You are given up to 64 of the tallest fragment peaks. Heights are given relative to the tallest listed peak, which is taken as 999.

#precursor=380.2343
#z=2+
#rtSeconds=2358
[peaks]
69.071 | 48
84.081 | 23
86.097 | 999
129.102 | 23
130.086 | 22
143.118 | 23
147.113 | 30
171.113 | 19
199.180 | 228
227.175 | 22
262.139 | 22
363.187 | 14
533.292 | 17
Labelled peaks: [(86.10, "immonium L/I"), (199.18, "a2+"), (147.11, "y1+"), (143.12, "internal LG-CO"), (84.08, "immonium K-NH3"), (129.10, "y1-H2O+"), (262.14, "y2+"), (130.09, "y1-NH3+"), (227.18, "b2+"), (171.11, "internal LG"), (533.29, "y5+"), (363.19, "y3+")]
Proposed sequence: ILGLTDK (confidence 98%)
Calculated monoisotopic mass: 758.4538 Da
Error: +0.3 ppm
Cleavages seen: 4 of 6
Protein's organism: Priestia megaterium
Measured neutral mass: 758.454 Da
Order not fixed by the main ion series: G3-L4

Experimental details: The sample derives from Priestia megaterium NBRC 15308 = ATCC 14581. Sample details: strain: NBRC 15308 (ATCC 14581). Cleaved with trypsin. The mass spectrometer used for acquisition was Q Exactive.